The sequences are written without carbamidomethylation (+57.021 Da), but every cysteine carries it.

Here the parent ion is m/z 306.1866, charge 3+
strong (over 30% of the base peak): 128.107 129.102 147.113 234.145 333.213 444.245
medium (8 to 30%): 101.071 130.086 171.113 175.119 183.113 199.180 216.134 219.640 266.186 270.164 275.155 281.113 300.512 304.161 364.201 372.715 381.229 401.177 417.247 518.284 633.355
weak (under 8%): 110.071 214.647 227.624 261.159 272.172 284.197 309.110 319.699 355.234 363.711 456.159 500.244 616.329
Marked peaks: y1 +K at 147.113, y2 +S at 234.145, y3 +V at 333.213, y6 +ATQ at 633.355, y7++ +K at 381.229, b2 +(ac)-LK at 284.197, b3 +A at 355.234, y1-H2O at 129.102, y1-NH3 at 130.086, y2-H2O at 216.134, y4-NH3 at 444.245, y6-NH3 at 616.329, y7-NH3++ at 372.715, b2-H2O at 266.186, b4-H2O++ at 219.640, a1 at 128.107, precursor-NH3+++ at 300.512, immonium Q at 101.071
Peptide: (ac)-LKATQVSK, confident, 99%
PTMs: acetylation on the N-terminus | Mass error: -1.0 ppm | Explained intensity: 70% | Bond coverage: 6 of 7 | Protein match: Gelsolin (GSN, P06396) | Protein positions: 238-245 | Protein's organism: Homo sapiens | Precursor neutral mass: 915.538 Da

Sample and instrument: Material from Homo sapiens was analysed. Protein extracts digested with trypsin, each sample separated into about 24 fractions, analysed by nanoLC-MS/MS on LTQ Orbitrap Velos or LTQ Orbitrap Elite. The digestion used trypsin. The fragmentation method was HCD.